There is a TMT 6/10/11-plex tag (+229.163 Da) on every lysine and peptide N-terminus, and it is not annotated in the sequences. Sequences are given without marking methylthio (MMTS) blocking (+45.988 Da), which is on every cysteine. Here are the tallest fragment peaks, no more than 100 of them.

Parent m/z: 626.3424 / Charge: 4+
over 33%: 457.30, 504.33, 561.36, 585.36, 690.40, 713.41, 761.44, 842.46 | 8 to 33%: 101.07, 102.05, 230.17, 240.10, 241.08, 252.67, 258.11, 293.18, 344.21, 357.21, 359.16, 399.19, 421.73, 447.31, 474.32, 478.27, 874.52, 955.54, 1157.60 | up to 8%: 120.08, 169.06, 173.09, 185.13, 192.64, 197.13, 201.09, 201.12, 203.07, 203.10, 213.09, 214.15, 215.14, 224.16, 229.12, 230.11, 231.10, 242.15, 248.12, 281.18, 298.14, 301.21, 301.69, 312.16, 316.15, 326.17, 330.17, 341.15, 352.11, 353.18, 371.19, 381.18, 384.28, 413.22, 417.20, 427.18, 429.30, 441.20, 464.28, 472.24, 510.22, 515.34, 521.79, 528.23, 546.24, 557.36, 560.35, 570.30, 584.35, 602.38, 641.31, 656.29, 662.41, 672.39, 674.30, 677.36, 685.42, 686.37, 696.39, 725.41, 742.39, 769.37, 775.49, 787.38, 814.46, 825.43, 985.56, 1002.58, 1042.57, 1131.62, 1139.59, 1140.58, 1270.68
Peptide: unknown

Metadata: The sample material stems from Mus musculus. For digestion, trypsin was used. Instrument for these spectra: Orbitrap Fusion Lumos.